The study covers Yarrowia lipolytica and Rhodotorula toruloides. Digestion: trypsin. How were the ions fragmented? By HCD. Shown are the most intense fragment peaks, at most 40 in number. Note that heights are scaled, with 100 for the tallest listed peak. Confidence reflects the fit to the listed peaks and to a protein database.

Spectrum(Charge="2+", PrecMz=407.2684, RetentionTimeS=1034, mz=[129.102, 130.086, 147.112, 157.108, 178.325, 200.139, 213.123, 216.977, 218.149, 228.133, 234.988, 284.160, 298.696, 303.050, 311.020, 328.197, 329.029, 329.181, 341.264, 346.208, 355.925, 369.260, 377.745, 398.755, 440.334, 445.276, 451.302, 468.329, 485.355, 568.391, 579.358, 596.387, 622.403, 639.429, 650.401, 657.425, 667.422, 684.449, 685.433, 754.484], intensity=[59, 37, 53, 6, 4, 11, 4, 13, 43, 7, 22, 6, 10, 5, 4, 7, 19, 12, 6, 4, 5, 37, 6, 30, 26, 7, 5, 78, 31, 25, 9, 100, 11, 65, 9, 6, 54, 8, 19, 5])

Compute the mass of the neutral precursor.
In daltons, 812.522, from (m/z − 1.00728) × 2.

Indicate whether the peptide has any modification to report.
The answer is no.

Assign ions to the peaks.
147.112 [y1 +K] | 218.149 [y2 +A] | 346.208 [y3 +Q] | 445.276 [y4 +V] | 657.425 [y6 +LV] | 369.260 [b3 +RLV] | 468.329 [b4 +V] | 596.387 [b5 +Q] | 298.696 [b5(2+)] | 667.422 [b6 +A] | 129.102 [y1-18] | 130.086 [y1-17] | 200.139 [y2-18] | 328.197 [y3-18] | 329.181 [y3-17] | 451.302 [b4-17] | 579.358 [b5-17] | 650.401 [b6-17] | 341.264 [a3] | 440.334 [a4] | 568.391 [a5] | 639.429 [a6] | 398.755 [parent-17(2+)] | 228.133 [internal VQ]

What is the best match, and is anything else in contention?
RLVVQAK (prob. 99%)

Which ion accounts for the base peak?
Identity of m/z 596.387: b5 - the first 5 residues (RLVVQ), charge 1+.

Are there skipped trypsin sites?
Cleavage was missed after R1, for a total of 1.